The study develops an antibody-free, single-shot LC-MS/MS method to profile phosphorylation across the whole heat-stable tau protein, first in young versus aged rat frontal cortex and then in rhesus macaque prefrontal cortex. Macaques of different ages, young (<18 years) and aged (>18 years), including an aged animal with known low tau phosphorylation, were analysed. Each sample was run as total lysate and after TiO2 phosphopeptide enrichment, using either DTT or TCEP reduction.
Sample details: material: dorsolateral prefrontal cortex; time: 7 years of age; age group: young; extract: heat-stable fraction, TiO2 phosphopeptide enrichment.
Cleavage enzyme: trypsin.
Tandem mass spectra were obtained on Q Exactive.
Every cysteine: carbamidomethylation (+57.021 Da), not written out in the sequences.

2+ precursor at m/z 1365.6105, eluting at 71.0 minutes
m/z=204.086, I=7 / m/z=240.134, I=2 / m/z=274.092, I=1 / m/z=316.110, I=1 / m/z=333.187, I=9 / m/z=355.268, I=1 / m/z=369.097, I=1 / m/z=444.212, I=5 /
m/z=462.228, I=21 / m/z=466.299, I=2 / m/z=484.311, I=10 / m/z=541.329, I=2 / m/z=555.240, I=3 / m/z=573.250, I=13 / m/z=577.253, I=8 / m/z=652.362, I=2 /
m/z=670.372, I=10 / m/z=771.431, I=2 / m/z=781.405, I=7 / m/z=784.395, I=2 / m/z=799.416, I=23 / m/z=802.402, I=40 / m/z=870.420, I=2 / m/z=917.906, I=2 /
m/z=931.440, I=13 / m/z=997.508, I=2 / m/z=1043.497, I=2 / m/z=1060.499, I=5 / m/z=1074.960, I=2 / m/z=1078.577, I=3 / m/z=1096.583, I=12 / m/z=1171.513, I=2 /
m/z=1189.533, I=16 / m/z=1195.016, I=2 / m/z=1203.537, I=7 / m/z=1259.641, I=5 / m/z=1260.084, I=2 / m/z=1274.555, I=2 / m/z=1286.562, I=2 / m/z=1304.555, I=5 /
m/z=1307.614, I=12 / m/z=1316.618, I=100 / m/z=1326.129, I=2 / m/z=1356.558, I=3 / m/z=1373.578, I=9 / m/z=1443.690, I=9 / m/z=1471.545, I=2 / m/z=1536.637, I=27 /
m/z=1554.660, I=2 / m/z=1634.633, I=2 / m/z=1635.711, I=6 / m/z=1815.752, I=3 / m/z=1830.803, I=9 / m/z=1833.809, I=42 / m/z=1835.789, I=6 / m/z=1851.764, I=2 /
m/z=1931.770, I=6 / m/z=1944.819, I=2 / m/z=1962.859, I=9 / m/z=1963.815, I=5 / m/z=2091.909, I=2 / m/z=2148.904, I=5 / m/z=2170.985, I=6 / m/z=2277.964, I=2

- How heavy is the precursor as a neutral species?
  In daltons, 2729.206, from (m/z − 1.00728) × 2.

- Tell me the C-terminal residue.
  Arginine [R].

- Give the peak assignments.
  {"y3+": 333.187, "y4+": 462.228, "y5+": 577.253, "y7+": 802.402, "y8+": 931.440, "y9+": 1060.499, "y10+": 1189.533, "y11+": 1304.555, "y12+": 1471.545, "y13+": 1634.633, "y16+": 1931.770, "b3+": 355.268, "b4+": 484.311, "b5+": 541.329, "b6+": 670.372, "b7+": 799.416, "b9+": 997.508, "b10+": 1096.583, "b11+": 1259.641, "y4-H2O+": 444.212, "y7-H2O+": 784.395, "y10-H2O+": 1171.513, "y11-H2O+": 1286.562, "y12-H3PO4+": 1373.578, "y13-H3PO4+": 1536.637, "y14-H3PO4+": 1635.711, "y16-H3PO4+": 1833.809, "y17-H3PO4+": 1962.859, "y18-H3PO4+": 2091.909, "y19-H3PO4+": 2148.904, "y19-H3PO4++": 1074.960, "y20-H3PO4+": 2277.964, "y21-H3PO4++": 1203.537, "y22-H3PO4++": 1260.084, "b4-H2O+": 466.299, "b6-H2O+": 652.362, "b7-H2O+": 781.405, "b10-H2O+": 1078.577, "b13-H3PO4+": 1443.690, "b16-H3PO4+": 1830.803, "b19-H3PO4+": 2170.985, "parent-H3PO4++": 1316.618, "internal-EGE": 316.110}

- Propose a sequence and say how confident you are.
  LLKEGEEPTVYS[Phospho]DEEEPKDESAR
Reliability: 0.99

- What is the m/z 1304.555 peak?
  Peak at m/z 1304.555, assigned y11+: the last 11 residues (DEEEPKDESAR), charge 1+.

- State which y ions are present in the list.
  y3, y4, y5, y7, y8, y9, y10, y11, y12, y13 and y16.

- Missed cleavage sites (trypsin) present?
  2, after K3 and K18.